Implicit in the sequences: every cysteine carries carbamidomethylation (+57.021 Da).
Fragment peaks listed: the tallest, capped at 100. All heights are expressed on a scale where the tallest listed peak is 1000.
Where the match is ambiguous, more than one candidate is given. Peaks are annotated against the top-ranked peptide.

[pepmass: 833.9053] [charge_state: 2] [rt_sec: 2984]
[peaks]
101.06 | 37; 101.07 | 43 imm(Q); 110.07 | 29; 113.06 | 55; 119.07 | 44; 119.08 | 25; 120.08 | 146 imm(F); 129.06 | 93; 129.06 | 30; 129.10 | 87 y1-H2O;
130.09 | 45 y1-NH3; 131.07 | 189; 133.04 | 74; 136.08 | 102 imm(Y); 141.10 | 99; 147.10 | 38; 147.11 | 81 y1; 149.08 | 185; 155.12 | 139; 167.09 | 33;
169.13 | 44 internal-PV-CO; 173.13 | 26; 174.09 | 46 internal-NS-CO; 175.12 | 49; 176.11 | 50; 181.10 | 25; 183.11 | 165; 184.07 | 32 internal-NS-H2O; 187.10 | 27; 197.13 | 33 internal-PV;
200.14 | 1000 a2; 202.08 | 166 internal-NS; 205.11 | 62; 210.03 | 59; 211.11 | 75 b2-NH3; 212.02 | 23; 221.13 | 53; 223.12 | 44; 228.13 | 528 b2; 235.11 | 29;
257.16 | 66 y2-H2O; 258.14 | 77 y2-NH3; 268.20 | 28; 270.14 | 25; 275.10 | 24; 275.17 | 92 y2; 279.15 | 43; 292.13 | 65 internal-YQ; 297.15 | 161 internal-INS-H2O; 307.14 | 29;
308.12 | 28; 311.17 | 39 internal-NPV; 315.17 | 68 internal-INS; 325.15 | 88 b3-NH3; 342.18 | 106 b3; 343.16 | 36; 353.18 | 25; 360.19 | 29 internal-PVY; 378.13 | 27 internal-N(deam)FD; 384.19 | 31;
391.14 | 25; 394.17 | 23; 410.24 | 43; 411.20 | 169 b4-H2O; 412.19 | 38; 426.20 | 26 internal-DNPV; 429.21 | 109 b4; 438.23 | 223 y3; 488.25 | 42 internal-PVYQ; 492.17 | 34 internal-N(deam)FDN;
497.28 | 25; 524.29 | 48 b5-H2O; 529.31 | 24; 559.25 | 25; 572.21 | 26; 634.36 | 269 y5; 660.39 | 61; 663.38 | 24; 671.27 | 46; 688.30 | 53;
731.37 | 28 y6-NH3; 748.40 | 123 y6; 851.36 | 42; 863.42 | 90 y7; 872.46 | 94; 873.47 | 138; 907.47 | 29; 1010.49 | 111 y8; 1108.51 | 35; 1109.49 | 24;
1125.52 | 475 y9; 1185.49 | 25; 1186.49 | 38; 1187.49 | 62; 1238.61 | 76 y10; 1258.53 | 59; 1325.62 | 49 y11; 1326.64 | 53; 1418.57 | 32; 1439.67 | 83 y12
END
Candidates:
1) NINSIN(deam)FDNPVYQK (prob. 99%)
Modifications: deamidation on N6
Molecular formula: C74H111N19O25
Theoretical neutral mass: 1665.7999 Da
Mass error: -2.3 ppm
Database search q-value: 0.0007
Protein: Low-density lipoprotein receptor (LDLR, P01130)
Position in protein: 817-830
Residues the ladder does not order: N1-I2, P10-V11

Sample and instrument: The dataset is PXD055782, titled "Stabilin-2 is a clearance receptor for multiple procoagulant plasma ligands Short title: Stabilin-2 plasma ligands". Organism: Homo sapiens. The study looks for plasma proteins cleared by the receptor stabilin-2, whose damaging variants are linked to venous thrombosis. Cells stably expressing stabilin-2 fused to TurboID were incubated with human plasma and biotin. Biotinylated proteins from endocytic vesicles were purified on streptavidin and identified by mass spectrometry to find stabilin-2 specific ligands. Experimental condition: material: cultured cells incubated with human plasma; treatment: human plasma and biotin (TurboID proximity labeling); extract: streptavidin pull-down of biotinylated proteins. Proteins were proteolysed with trypsin. Recorded with HCD fragmentation (instrument: Q Exactive).